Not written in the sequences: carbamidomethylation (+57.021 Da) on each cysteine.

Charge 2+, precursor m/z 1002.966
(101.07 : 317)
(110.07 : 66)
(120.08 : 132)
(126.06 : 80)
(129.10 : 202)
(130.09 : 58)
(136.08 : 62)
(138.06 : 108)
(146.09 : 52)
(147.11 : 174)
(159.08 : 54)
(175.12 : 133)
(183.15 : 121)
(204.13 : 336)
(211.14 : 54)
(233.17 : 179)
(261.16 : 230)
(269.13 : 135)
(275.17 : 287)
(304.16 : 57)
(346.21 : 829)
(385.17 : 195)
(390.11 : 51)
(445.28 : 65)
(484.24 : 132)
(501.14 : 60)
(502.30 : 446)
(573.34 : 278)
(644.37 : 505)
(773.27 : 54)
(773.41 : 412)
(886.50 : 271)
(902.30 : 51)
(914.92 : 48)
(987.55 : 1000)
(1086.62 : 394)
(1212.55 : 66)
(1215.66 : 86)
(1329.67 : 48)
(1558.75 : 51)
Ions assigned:
Q immonium 101.07
y1-18 129.10
y1-17 130.09
y1 147.11
b2 159.08
y2 204.13
b3-18 269.13
y3 275.17
y4 346.21
internal CND 390.11
y5 445.28
y6 502.30
y7 573.34
y8 644.37
y9 773.41
y10 886.50
b8-17 902.30
y18-18^2 914.92
y11 987.55
y12 1086.62
y13 1215.66
ID: ASQCNDNEVTLEAAGVAAGK 99%
Modifications: only the fixed ones | Matched intensity: 76% | Cleavages seen: 14 of 19 | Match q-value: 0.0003 | Species: Trypanosoma brucei | Precursor neutral mass: 2003.917 Da | Order not shown by the fragments: A1-S2, Q3-N7

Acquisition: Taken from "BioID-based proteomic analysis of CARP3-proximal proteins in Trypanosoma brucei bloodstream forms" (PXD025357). Taxon: Trypanosoma brucei. Sample details: material: cells; time: bloodstream form. Protease: trypsin. The measurements were made on Q Exactive. Where isotope peaks gave a fragment's charge, it was converted to its singly charged m/z.